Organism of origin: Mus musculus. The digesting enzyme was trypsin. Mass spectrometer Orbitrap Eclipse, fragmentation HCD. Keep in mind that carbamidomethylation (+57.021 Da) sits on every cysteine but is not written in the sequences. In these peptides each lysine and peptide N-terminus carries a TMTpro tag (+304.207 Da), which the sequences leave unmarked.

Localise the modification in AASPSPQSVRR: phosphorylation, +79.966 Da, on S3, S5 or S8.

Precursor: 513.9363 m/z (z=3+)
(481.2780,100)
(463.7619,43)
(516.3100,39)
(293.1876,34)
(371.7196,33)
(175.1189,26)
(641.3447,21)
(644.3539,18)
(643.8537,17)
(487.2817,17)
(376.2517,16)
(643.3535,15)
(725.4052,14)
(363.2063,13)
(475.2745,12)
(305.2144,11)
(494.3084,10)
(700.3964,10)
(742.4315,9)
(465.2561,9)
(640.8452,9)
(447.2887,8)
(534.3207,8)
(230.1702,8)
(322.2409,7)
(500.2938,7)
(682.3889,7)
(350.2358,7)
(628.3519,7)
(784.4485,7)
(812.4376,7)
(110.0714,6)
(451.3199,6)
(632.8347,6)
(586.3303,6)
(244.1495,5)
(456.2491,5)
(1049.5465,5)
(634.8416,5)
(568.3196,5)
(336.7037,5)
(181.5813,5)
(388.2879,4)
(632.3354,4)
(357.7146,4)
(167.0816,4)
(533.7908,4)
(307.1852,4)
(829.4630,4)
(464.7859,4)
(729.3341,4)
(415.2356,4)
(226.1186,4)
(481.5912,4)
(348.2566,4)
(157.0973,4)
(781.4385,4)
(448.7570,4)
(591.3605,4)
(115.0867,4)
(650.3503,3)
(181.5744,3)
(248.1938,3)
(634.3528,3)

Ion(s) y7++ at 415.2356, y8++ at 463.7619 and y7 at 829.4630: match for S3, no match for S5. A fit to y6++ at 371.7196, y8++ at 463.7619 and y6 at 742.4315 is obtained with S3 and not with S8. AAS(+79.97)PSPQSVRR, modified at S3.

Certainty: 99%
Identified fragments:
175.1189	y1
742.4315	y6
371.7196	y6++
829.4630	y7
415.2356	y7++
463.7619	y8++
376.2517	b1
447.2887	b2
500.2938	y4-NH3
628.3519	y5-NH3
725.4052	y6-NH3
363.2063	y6-NH3++
812.4376	y7-NH3
533.7908	y10-H3PO4++
516.3100	b3-H3PO4
700.3964	b5-H3PO4
634.3528	b10-H3PO4++
348.2566	a1
481.2780	prec-H3PO4+++
226.1186	PQ internal
568.3196	PQSVR internal
305.2144	cleaved tag